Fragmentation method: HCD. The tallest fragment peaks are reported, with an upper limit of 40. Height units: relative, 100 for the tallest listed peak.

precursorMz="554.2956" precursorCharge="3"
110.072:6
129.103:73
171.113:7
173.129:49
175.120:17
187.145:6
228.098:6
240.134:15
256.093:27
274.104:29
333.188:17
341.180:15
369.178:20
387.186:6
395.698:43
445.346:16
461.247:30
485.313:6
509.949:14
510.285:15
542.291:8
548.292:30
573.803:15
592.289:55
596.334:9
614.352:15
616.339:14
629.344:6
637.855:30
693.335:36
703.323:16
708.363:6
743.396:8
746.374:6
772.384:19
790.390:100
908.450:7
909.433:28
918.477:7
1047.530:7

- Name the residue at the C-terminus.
  Arginine, written R.

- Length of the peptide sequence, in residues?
  15 amino acid residues.

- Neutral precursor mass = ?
  In daltons, 1659.865, from (m/z − 1.00728) × 3.

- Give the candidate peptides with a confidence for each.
  N(+0.98)GTIKVEKPTMQASR 99%

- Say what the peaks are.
  - y(1), 175.120
- b(3)-H2O, 256.093
- b(3), 274.104
- y(3), 333.188
- b(4)-H2O, 369.178
- b(4), 387.186
- y(7)^2+, 395.698
- y(4), 461.247
- internal KVEK, 485.313
- parent-H2O^3+, 548.292
- y(10)^2+, 573.803
- y(5), 592.289
- b(6)-H2O, 596.334
- b(6), 614.352
- y(11)^2+, 637.855
- y(6), 693.335
- b(7), 743.396
- y(7)-H2O, 772.384
- y(7), 790.390
- y(8), 918.477
- y(9), 1047.530

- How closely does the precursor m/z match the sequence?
  The calculated m/z is 554.2944, so the error is +2.1 ppm.